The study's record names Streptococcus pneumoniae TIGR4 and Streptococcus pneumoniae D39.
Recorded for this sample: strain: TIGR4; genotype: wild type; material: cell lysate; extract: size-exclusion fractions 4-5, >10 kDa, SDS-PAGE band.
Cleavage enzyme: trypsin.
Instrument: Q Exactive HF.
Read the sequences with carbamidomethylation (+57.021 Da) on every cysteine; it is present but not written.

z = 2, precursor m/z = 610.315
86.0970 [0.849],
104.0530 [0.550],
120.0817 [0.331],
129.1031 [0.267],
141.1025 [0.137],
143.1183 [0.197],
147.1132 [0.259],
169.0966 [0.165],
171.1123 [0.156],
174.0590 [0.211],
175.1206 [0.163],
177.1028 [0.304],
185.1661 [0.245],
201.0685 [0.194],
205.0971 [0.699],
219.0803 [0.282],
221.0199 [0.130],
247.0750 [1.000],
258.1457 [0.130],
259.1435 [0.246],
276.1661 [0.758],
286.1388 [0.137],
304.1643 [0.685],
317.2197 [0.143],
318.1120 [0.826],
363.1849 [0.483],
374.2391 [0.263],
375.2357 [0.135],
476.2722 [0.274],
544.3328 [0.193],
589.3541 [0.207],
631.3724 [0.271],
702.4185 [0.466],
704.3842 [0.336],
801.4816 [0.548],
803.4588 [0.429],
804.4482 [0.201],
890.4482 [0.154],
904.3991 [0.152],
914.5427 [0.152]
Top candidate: MDAVVDILSEK (confidence 99%)
Formula: C52H90N12O19S
Calculated mass: 1218.6166 Da
Bonds covered: 8 of 10
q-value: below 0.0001
Source protein: Arginine--tRNA ligase (argS, Q04I94)
Taxon: Streptococcus pneumoniae
Peak identities: {"y_1": 147.1132, "y_3": 363.1849, "y_4": 476.2722, "y_5": 589.3541, "y_6": 704.3842, "y_7": 803.4588, "b_2": 247.0750, "b_3": 318.1120, "y_1-H2O": 129.1031, "y_2-H2O": 258.1457, "a_2": 219.0803, "AV-CO internal": 143.1183, "AV internal": 171.1123, "DAV internal": 286.1388, "imm(L/I)": 86.0970, "imm(M)": 104.0530}
Probable second peptide in the scan: FGVIVASGIGGIK [z=2] - b_2 205.0971, b_3 304.1643, y_3 317.2197, y_4 374.2391, y_8 702.4185, y_9 801.4816